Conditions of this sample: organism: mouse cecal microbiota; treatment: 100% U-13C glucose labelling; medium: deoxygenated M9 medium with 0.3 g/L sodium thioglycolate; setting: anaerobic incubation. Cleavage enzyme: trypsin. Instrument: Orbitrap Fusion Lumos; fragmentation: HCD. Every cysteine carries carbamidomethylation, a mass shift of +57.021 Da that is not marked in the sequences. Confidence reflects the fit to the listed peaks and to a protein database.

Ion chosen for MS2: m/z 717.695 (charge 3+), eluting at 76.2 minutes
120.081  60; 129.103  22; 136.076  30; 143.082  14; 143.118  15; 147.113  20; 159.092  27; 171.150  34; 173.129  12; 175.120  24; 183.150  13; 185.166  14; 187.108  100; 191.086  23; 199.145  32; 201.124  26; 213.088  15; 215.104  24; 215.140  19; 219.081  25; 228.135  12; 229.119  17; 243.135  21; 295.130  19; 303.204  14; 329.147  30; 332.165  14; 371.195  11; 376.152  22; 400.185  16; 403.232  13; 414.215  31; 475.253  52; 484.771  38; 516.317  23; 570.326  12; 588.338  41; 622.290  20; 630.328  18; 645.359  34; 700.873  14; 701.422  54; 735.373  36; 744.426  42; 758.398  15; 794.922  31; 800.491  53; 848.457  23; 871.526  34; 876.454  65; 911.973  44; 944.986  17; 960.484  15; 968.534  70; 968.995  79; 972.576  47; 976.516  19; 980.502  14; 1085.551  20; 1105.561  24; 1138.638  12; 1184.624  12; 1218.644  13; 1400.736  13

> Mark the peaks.
F immonium = 120.081, Y immonium = 136.076, y1 = 175.120, a2 = 187.108, b2 = 215.104, b3 = 329.147, b4 = 400.185, y3 = 403.232, int(FVVE) = 475.253, y4 = 516.317, y5 = 645.359, y6 = 744.426, y13++ = 794.922, y14++ = 876.454, y15++ = 911.973, y16-NH3++ = 960.484, y16++ = 968.995

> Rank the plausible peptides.
DVNAYTRPEDFVVEIIDR
Estimated confidence: 0.99
Alternatives: none

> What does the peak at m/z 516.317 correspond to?
m/z 516.317, ion y4, the last 4 residues (IIDR), charge 1+.

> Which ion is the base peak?
m/z 187.108 represents a2, namely the first 2 residues (DV), charge 1+, minus CO.

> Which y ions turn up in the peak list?
y1, y3, y4, y5, y6, y13, y14, y15 and y16.

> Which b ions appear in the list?
b2, b3 and b4.